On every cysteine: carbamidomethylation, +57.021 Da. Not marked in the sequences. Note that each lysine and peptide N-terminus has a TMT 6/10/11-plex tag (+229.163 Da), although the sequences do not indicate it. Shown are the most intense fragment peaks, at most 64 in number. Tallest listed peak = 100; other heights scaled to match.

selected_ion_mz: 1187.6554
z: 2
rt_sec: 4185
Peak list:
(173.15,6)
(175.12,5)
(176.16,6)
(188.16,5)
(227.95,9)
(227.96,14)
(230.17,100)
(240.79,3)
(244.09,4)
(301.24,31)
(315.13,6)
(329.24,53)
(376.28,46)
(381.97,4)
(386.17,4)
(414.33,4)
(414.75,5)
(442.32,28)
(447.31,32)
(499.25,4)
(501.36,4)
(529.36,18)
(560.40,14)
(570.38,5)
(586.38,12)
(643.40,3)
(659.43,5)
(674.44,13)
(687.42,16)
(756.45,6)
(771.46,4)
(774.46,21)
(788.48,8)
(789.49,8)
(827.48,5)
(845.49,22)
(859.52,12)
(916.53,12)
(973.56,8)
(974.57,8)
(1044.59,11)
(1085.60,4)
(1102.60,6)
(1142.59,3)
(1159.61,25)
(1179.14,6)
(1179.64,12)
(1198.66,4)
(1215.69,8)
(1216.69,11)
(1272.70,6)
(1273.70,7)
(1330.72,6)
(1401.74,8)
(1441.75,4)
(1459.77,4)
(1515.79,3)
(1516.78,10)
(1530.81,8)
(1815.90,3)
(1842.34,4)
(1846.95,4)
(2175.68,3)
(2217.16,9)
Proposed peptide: VLSGTSAAQDLENANNLAK
Probability correct: 99%
Next best: none close
Intensity explained: 84%
Bond coverage: 18 of 18
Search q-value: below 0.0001
Residues the ladder does not order: none
Marked peaks: y1 (376.28); y2 (447.31); y3 (560.40); y4 (674.44); y5 (788.48); y6 (859.52); y7 (973.56); y8 (1102.60); y9 (1215.69); y10 (1330.72); b1 (329.24); b2 (442.32); b3 (529.36); b4 (586.38); b5 (687.42); b6 (774.46); b7 (845.49); b8 (916.53); b9 (1044.59); b10 (1159.61); b11 (1272.70); b12 (1401.74); b13 (1515.79); y5-NH3 (771.46); y9-NH3 (1198.66); y11-NH3 (1441.75); b6-H2O (756.45); b7-H2O (827.48); b10-NH3 (1142.59); a1 (301.24); a2 (414.33); a3 (501.36); a5 (659.43); precursor-NH3 2+ (1179.14); QD internal (244.09); AQD internal (315.13); AAQD internal (386.17); whole tag (230.17); y5 isotope (789.49); y7 isotope (974.57); precursor-NH3 2+ isotope (1179.64); y9 isotope (1216.69); b11 isotope (1273.70)

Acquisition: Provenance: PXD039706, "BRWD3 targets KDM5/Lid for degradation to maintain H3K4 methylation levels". Species: Drosophila melanogaster. Conditions of this sample: material: embryos; time: 18-24 h after egg laying; extract: anti-HA immunoprecipitation; mixed conditions: BRWD3-HA IP and Oregon-R control IP, 3 replicates each. The digesting enzyme was trypsin. Fragment spectra were generated by HCD and measured on Orbitrap Fusion.